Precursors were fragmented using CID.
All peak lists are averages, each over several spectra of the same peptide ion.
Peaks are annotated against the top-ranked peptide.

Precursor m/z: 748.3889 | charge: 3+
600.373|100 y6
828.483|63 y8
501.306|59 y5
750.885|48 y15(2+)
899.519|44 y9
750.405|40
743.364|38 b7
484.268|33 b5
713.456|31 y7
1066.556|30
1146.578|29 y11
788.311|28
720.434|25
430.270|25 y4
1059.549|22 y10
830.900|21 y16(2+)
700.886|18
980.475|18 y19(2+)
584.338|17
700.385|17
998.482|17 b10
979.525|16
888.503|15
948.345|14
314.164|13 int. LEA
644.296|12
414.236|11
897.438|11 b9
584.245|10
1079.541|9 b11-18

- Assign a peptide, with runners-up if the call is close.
  - AVLEAVC[Carbamidomethyl]PGTVSC[Carbamidomethyl]ADIVALAAR (0.99)